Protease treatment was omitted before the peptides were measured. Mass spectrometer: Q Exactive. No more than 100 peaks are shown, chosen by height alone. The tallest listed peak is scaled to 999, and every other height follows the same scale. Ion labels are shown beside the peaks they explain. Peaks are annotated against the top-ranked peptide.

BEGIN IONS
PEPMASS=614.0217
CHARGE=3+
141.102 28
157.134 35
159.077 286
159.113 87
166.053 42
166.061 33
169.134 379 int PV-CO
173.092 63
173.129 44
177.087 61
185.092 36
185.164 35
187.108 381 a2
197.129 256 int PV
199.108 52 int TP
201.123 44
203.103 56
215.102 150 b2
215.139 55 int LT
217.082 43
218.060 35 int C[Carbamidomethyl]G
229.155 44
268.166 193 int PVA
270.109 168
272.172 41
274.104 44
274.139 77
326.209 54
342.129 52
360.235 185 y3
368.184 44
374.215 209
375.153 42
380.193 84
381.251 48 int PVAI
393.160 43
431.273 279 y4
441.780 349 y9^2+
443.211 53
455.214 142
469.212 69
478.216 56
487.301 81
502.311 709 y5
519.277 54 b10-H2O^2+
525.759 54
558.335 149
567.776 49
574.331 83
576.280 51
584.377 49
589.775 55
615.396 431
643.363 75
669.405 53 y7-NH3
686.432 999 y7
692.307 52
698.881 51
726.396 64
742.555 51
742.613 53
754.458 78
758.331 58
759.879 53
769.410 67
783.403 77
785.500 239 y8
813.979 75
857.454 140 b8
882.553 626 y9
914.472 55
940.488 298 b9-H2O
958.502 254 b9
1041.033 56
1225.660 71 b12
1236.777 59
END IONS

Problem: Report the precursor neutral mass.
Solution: (m/z − 1.00728) × 3 = 1839.043 Da.

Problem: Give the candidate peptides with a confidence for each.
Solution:
* DVC[Carbamidomethyl]GKALLTPVAIAAGRK (99%)

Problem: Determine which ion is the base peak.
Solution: The signal at m/z 686.432 corresponds to y7, namely the last 7 residues (AIAAGRK), charge 1+.